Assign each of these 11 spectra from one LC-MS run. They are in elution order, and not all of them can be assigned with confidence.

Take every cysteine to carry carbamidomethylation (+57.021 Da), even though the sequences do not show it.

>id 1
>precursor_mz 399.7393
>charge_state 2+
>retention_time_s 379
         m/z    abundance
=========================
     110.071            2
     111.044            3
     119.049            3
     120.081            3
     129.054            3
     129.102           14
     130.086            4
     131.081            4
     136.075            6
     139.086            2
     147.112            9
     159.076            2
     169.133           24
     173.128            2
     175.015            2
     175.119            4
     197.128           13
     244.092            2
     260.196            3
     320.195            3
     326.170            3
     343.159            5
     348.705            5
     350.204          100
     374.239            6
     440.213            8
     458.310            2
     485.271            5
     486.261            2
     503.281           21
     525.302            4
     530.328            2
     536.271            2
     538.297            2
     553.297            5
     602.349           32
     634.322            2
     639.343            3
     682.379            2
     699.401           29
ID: VPVENLK
Probability correct: 0.98
Modifications: none
Theoretical neutral mass: 797.4647 Da
Precursor error: -0.8 ppm
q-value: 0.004
Protein: Protein CARMIL (carmil, Q95VZ3)
Marked peaks:
m/z 129.102: y1-H2O
m/z 130.086: y1-NH3
m/z 147.112: y1
m/z 169.133: a2
m/z 197.128: b2
m/z 244.092: int. EN
m/z 260.196: y2
m/z 326.170: int. PVE
m/z 343.159: int. VEN
m/z 350.204: y6++
m/z 374.239: y3
m/z 440.213: int. PVEN
m/z 485.271: y4-H2O
m/z 503.281: y4
m/z 553.297: int. PVENL
m/z 602.349: y5
m/z 682.379: y6-NH3
m/z 699.401: y6

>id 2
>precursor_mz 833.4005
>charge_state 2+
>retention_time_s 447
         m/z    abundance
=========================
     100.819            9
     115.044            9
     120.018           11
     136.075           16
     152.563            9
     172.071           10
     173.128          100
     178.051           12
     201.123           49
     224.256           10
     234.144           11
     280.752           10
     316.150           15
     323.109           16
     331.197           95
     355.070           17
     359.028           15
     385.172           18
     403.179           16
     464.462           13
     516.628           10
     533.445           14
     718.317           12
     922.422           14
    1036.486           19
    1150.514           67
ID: SIDSLNNNTSTSTPSK
Probability correct: 0.90
Modifications: none
Theoretical neutral mass: 1664.7853 Da
Precursor error: +0.7 ppm
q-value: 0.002
Protein: Exocyst complex component 1 (exoc1, Q54NV1)
Marked peaks:
m/z 173.128: a2
m/z 201.123: b2
m/z 234.144: y2
m/z 316.150: b3
m/z 331.197: y3
m/z 385.172: b4-H2O
m/z 403.179: b4
m/z 1036.486: y10
m/z 1150.514: y11

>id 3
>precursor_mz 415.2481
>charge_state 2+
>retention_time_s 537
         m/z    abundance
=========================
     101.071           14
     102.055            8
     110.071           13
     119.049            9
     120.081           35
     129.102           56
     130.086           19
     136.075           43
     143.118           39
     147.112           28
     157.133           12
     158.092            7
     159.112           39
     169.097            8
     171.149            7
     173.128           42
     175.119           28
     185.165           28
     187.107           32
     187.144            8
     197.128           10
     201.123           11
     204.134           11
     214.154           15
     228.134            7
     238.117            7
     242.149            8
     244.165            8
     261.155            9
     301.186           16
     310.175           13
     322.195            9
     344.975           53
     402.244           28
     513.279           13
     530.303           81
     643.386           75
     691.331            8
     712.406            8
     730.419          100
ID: VSIQNLR
Probability correct: 0.90
Modifications: none
Theoretical neutral mass: 828.4818 Da
Precursor error: -0.1 ppm
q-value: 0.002
Protein: Formin-B (forB, Q54SP2)
Marked peaks:
m/z 101.071: Q immonium
m/z 158.092: y1-NH3
m/z 159.112: a2
m/z 169.097: b2-H2O
m/z 173.128: int. SI-CO
m/z 175.119: y1
m/z 187.107: b2
m/z 201.123: int. SI
m/z 214.154: int. IQ-CO
m/z 228.134: int. NL
m/z 242.149: int. IQ
m/z 322.195: y5++
m/z 402.244: y3
m/z 513.279: y4-NH3
m/z 530.303: y4
m/z 643.386: y5
m/z 712.406: y6-H2O
m/z 730.419: y6

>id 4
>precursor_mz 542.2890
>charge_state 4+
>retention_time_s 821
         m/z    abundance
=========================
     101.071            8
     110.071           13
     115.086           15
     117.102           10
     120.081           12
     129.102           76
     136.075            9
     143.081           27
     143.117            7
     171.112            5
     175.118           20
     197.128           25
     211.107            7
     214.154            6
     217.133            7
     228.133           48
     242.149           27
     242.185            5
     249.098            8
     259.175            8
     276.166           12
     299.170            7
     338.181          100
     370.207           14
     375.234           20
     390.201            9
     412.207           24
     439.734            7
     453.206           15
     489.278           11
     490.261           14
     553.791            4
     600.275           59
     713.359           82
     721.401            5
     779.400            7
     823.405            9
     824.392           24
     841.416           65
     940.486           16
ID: NILAWAERFDAFNKNVTR at M+1
Probability correct: 0.80
Marked peaks:
m/z 120.081: F immonium
m/z 175.118: y1
m/z 211.107: b2-NH3
m/z 228.133: b2
m/z 276.166: y2
m/z 375.234: y3
m/z 489.278: y4

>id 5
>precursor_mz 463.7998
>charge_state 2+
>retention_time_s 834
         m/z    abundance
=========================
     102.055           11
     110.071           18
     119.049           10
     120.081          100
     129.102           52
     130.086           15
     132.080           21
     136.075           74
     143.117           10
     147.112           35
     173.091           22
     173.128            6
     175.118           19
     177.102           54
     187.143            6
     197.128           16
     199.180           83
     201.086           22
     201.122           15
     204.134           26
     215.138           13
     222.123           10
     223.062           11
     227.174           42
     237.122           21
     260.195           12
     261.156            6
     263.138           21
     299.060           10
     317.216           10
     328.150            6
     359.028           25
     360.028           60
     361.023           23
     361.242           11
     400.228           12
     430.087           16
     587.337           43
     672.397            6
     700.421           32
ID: LLLPETLK
Probability correct: 0.85
Modifications: none
Theoretical neutral mass: 925.5848 Da
Precursor error: +0.2 ppm
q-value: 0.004
Protein: Protein transport protein SEC24 (sec24, Q54U61)
Marked peaks:
m/z 102.055: E immonium
m/z 129.102: y1-H2O
m/z 130.086: y1-NH3
m/z 147.112: y1
m/z 199.180: a2
m/z 227.174: b2
m/z 260.195: y2
m/z 328.150: int. PET
m/z 361.242: y3
m/z 587.337: y5
m/z 700.421: y6

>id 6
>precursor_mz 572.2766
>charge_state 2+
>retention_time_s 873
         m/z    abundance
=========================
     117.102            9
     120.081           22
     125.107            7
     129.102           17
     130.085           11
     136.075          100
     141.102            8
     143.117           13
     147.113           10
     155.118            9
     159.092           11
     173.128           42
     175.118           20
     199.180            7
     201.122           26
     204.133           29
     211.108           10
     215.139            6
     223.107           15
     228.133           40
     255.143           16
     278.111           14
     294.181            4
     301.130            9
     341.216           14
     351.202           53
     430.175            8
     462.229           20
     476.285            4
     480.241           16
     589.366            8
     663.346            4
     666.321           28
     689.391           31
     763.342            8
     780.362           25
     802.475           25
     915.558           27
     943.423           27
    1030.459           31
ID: no confident match

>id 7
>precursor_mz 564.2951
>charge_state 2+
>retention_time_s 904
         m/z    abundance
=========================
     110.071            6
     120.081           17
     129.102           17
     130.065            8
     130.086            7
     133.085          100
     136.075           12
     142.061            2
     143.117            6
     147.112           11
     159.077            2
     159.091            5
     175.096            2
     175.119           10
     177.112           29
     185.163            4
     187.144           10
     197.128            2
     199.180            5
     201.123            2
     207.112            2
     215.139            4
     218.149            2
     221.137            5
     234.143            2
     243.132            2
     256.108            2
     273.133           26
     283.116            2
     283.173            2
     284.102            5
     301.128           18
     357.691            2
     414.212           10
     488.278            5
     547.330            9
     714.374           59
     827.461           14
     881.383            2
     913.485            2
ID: NWIPELAER
Probability correct: 0.75
Marked peaks:
m/z 159.091: W immonium
m/z 175.119: y1
m/z 273.133: a2
m/z 283.116: b2-H2O
m/z 284.102: b2-NH3
m/z 301.128: b2
m/z 357.691: y6++
m/z 414.212: b3
m/z 488.278: y4
m/z 714.374: y6
m/z 827.461: y7

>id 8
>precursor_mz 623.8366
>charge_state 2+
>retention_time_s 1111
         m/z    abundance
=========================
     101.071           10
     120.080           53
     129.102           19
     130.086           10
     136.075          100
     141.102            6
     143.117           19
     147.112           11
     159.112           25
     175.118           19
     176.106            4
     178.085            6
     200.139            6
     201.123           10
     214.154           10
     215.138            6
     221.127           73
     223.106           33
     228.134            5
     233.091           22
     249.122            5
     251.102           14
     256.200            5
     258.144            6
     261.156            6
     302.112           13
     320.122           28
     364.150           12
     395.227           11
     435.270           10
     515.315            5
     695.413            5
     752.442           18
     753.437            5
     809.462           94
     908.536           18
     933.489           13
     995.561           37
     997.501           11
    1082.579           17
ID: not identified

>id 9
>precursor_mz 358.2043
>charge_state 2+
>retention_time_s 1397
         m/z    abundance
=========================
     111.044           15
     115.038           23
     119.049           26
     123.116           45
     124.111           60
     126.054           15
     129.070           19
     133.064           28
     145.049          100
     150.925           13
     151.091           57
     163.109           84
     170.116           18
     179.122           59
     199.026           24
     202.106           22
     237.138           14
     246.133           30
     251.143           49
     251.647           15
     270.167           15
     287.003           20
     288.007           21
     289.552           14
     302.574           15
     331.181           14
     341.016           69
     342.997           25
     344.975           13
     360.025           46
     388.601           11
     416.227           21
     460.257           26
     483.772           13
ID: unknown

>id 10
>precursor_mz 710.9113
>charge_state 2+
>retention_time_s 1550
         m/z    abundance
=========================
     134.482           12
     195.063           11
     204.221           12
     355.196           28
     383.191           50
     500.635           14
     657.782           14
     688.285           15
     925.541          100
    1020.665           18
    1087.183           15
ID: [-17.0265]-QSALIPLLDLAQR
Probability correct: 0.60
Marked peaks:
m/z 355.196: a4
m/z 383.191: b4
m/z 925.541: y8

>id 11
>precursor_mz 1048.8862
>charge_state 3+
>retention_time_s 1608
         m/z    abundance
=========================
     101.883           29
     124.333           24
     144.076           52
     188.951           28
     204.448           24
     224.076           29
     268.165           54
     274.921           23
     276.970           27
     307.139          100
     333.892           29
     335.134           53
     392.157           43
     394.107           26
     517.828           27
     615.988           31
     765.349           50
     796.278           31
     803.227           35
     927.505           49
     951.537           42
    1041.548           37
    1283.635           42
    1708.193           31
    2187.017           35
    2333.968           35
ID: no reliable match

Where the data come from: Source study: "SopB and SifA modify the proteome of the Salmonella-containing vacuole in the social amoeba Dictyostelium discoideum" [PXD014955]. Organisms in this study: Dictyostelium discoideum and Salmonella enterica subsp. enterica serovar Typhimurium str. 14028S. The study asks how the Salmonella Typhimurium effectors SopB and SifA remodel the Salmonella-containing vacuole in the amoeba Dictyostelium discoideum. Fractions enriched in the vacuoles were isolated from amoebae infected with wild-type, sopB or sifA bacteria and analysed by gel-fractionated shotgun proteomics. Experimental condition: fraction: gel slice 3. enzyme=trypsin. Fragmentation by HCD; spectra measured on Q Exactive.